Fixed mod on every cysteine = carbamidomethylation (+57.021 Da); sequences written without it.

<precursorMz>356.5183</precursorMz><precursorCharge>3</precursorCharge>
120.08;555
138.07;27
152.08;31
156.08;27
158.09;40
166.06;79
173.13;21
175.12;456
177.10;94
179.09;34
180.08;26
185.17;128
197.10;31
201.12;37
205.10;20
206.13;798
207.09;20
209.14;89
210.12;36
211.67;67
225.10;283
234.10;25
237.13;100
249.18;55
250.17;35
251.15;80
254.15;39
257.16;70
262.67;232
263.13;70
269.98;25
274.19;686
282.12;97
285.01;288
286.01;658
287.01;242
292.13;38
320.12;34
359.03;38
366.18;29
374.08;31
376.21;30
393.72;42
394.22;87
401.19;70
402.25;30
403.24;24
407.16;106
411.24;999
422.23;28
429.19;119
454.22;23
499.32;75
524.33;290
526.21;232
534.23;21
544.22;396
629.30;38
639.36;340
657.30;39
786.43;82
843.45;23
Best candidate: HSGFDIHVR
Est. probability: 99%
Other possibilities: nothing close
Modified residues: none | Theoretical neutral mass: 1066.5308 Da | Matched intensity: 75% | Cleavages seen: 7 of 8 | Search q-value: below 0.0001 | Protein match: Ribonuclease E (rne, Q57DJ7) | Species: Brucella abortus | Residues the ladder does not order: H1-S2
Fragment assignments: 411.24 -> y3, 206.13 -> y3^2, 274.19 -> y2, 120.08 -> immonium F, 175.12 -> y1, 544.22 -> b5, 639.36 -> y5, 524.33 -> y4, 225.10 -> b2, 526.21 -> b5-H2O, 262.67 -> y4^2, 429.19 -> b4, 407.16 -> SGFD internal, 237.13 -> HV internal, 282.12 -> b3, 177.10 -> GF-CO internal, 209.14 -> HV-CO internal, 394.22 -> y3-NH3, 786.43 -> y6, 251.15 -> IH internal, 257.16 -> y2-NH3, 401.19 -> a4, 393.72 -> y6^2, 158.09 -> y1-NH3, 657.30 -> b6, 629.30 -> a6, 292.13 -> SGF internal, 320.12 -> GFD internal, 197.10 -> a2, 366.18 -> DIH internal, 422.23 -> y7^2, 843.45 -> y7, 205.10 -> GF internal, 207.09 -> b2-H2O

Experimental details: Sample from Brucella abortus. Enzyme used for proteolysis: trypsin. Instrument of acquisition: Q Exactive.